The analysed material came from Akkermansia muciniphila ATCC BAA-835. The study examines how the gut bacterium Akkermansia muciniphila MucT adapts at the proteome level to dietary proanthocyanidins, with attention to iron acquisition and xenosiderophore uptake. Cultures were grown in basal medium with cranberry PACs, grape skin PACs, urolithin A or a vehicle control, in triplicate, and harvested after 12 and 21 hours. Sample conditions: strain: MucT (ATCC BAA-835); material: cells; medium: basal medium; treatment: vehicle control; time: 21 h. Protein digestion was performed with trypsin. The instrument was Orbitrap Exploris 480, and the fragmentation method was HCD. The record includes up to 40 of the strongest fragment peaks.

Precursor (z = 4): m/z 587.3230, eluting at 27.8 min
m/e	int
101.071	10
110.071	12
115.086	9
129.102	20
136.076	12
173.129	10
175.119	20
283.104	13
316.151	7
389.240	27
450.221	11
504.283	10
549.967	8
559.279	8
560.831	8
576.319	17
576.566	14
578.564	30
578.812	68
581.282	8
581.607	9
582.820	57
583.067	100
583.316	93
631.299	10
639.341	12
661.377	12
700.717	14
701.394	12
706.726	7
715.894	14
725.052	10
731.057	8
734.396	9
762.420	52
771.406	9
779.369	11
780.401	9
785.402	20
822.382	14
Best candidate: QTAIRERENQLTEVYRALR - 90%
Mods: none
Formula: C99H168N34O32
Explained intensity: 47%
Species: Akkermansia muciniphila
Observed mass: 2345.263 Da
What each peak is:
101.07,a1
136.08,imm Y
175.12,y1
389.24,y6^2
504.28,y8^2
549.97,y13^3
560.83,y9^2
582.82,parent-H2O^4
583.07,parent-NH3^4
583.32,parent-NH3^4 iso1
661.38,y5-NH3
785.40,b13^2